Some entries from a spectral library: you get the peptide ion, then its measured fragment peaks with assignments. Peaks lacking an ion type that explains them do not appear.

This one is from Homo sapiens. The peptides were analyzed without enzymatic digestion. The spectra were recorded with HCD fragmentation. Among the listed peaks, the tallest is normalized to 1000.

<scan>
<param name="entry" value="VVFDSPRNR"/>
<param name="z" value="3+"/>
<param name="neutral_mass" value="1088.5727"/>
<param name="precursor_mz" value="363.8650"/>
<peaks>
<ion mass="112.086" rel="113" label="immonium R-NH3"/>
<ion mass="120.081" rel="744" label="immonium F"/>
<ion mass="171.149" rel="498" label="a2"/>
<ion mass="175.120" rel="185" label="y1"/>
<ion mass="199.144" rel="79" label="b2"/>
<ion mass="235.106" rel="108" label="internal FD-CO"/>
<ion mass="263.101" rel="97" label="internal FD"/>
<ion mass="263.147" rel="156" label="y4-NH3++"/>
<ion mass="271.660" rel="148" label="y4++"/>
<ion mass="272.136" rel="43" label="y2-NH3"/>
<ion mass="306.171" rel="83" label="y5-H2O++"/>
<ion mass="306.663" rel="142" label="y5-NH3++"/>
<ion mass="315.178" rel="1000" label="y5++"/>
<ion mass="346.212" rel="215" label="b3"/>
<ion mass="372.691" rel="127" label="y6++"/>
<ion mass="446.226" rel="895" label="y7++"/>
<ion mass="495.759" rel="463" label="y8++"/>
<ion mass="525.288" rel="286" label="y4-NH3"/>
<ion mass="612.319" rel="293" label="y5-NH3"/>
<ion mass="629.349" rel="63" label="y5"/>
<ion mass="727.348" rel="413" label="y6-NH3"/>
<ion mass="874.422" rel="87" label="y7-NH3"/>
</peaks>
</scan>
How sure: high, 99%